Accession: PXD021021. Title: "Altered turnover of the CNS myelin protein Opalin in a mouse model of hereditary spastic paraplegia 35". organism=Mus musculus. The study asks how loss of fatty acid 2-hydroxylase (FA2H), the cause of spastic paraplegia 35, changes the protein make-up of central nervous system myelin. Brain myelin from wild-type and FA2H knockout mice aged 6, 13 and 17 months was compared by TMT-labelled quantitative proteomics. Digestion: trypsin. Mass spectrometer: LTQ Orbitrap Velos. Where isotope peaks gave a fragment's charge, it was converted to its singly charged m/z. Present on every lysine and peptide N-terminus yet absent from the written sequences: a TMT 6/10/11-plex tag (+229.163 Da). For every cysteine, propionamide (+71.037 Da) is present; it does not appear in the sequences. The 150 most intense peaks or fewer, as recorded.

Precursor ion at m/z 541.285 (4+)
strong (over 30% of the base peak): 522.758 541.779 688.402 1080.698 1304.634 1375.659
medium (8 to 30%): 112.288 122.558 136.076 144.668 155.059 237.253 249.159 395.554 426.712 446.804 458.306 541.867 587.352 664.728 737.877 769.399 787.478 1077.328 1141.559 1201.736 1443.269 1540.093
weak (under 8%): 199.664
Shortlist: {"RPSANCDPYAVTEAIVR": 0.90}
Mods: only the fixed ones | Calculated monoisotopic mass: 2161.1153 Da | Intensity explained: 51% | Cleavages seen: 7 of 16 | Measured neutral mass: 2161.111 Da | Order not shown by the fragments: R1-D7, A14-R17
Matched peaks:
458.306 y4
587.352 y5 +E
688.402 y6 +T
787.478 y7 +V
522.758 b7^2
1141.559 b8 +P
1304.634 b9 +Y
1375.659 b10 +A
737.877 b11^2 +V
136.076 imm(Y)